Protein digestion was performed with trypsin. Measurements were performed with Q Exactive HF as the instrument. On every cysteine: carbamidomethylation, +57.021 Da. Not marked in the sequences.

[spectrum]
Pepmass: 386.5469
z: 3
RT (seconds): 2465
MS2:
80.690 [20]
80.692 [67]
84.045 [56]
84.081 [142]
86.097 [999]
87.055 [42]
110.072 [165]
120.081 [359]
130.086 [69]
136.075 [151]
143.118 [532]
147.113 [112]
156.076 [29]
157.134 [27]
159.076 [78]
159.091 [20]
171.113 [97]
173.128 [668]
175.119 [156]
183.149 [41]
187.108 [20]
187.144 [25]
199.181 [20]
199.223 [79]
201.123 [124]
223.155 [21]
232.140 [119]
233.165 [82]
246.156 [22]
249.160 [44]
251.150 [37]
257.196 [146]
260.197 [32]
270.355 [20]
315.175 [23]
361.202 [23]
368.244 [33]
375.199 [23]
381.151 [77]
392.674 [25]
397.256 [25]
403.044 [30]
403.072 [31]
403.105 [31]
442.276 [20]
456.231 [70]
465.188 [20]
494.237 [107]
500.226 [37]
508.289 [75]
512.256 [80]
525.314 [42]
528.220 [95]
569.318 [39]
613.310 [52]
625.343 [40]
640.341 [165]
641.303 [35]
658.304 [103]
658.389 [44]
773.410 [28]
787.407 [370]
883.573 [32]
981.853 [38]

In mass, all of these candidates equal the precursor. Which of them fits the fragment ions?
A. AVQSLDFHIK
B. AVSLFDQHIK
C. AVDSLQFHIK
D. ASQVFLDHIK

AVSLFDQHIK, option B.

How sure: 99%
Matched peaks: immonium Q-17 = 84.045; immonium K-17 = 84.081; immonium L/I = 86.097; immonium H = 110.072; immonium F = 120.081; y1-17 = 130.086; a2 = 143.118; y1 = 147.113; b2 = 171.113; SL-28 internal = 173.128; VS internal = 187.108; SL internal = 201.123; HI-28 internal = 223.155; HI internal = 251.150; y2 = 260.197; DQH internal = 381.151; y3 = 397.256; DQHI internal = 494.237; y4-17 = 508.289; y4 = 525.314; FDQH internal = 528.220; y5 = 640.341; y6 = 787.407